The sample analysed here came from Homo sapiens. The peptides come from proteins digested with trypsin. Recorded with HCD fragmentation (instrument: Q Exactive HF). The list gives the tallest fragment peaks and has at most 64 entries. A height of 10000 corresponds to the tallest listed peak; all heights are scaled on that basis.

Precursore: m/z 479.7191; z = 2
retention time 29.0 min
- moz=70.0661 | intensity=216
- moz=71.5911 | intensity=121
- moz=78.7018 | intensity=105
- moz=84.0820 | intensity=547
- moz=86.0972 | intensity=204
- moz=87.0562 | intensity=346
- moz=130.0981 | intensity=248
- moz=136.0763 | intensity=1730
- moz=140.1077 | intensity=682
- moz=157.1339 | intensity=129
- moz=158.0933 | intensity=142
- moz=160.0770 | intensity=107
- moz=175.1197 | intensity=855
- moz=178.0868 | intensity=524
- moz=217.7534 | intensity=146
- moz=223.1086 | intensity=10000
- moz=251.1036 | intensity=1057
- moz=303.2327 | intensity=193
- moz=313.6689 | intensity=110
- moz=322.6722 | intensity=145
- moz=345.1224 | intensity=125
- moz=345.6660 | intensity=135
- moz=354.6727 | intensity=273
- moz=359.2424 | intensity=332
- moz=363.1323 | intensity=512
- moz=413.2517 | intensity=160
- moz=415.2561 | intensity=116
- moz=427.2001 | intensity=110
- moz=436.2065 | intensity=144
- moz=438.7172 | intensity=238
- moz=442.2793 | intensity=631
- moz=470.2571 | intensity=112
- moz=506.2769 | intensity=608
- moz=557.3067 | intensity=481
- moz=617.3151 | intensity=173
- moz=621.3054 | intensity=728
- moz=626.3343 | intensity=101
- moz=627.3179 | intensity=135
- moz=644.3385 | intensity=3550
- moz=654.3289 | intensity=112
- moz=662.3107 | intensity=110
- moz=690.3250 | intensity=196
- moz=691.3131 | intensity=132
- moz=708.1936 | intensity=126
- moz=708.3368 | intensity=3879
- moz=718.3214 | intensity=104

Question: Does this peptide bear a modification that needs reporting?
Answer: Yes, namely oxidation on M5 and propionylation on K6.

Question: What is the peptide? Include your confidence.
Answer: SYSDM(+15.99)K(+56.03)R, probability 90%

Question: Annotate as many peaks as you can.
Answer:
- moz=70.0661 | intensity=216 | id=unknown
- moz=71.5911 | intensity=121 | id=unknown
- moz=78.7018 | intensity=105 | id=unknown
- moz=84.0820 | intensity=547 | id=unknown
- moz=86.0972 | intensity=204 | id=unknown
- moz=87.0562 | intensity=346 | id=unknown
- moz=130.0981 | intensity=248 | id=unknown
- moz=136.0763 | intensity=1730 | id=imm(Y)
- moz=140.1077 | intensity=682 | id=unknown
- moz=157.1339 | intensity=129 | id=unknown
- moz=158.0933 | intensity=142 | id=y1-NH3
- moz=160.0770 | intensity=107 | id=unknown
- moz=175.1197 | intensity=855 | id=y1
- moz=178.0868 | intensity=524 | id=unknown
- moz=217.7534 | intensity=146 | id=unknown
- moz=223.1086 | intensity=10000 | id=a2
- moz=251.1036 | intensity=1057 | id=b2
- moz=303.2327 | intensity=193 | id=unknown
- moz=313.6689 | intensity=110 | id=unknown
- moz=322.6722 | intensity=145 | id=y5-CH4SO 2+
- moz=345.1224 | intensity=125 | id=unknown
- moz=345.6660 | intensity=135 | id=y5-H2O 2+
- moz=354.6727 | intensity=273 | id=y5 2+
- moz=359.2424 | intensity=332 | id=y2
- moz=363.1323 | intensity=512 | id=unknown
- moz=413.2517 | intensity=160 | id=unknown
- moz=415.2561 | intensity=116 | id=unknown
- moz=427.2001 | intensity=110 | id=y6-H2O 2+
- moz=436.2065 | intensity=144 | id=y6 2+
- moz=438.7172 | intensity=238 | id=unknown
- moz=442.2793 | intensity=631 | id=y3-CH4SO
- moz=470.2571 | intensity=112 | id=unknown
- moz=506.2769 | intensity=608 | id=y3
- moz=557.3067 | intensity=481 | id=y4-CH4SO
- moz=617.3151 | intensity=173 | id=unknown
- moz=621.3054 | intensity=728 | id=y4
- moz=626.3343 | intensity=101 | id=unknown
- moz=627.3179 | intensity=135 | id=unknown
- moz=644.3385 | intensity=3550 | id=y5-CH4SO
- moz=654.3289 | intensity=112 | id=unknown
- moz=662.3107 | intensity=110 | id=unknown
- moz=690.3250 | intensity=196 | id=y5-H2O
- moz=691.3131 | intensity=132 | id=y5-NH3
- moz=708.1936 | intensity=126 | id=unknown
- moz=708.3368 | intensity=3879 | id=y5
- moz=718.3214 | intensity=104 | id=unknown

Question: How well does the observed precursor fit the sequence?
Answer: The calculated m/z is 479.7186, so the error is +1.1 ppm.

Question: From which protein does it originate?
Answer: Serine/arginine-rich splicing factor 4 (SRSF4, Q08170), residues 149 to 155; number of other genes with the same peptide: 1.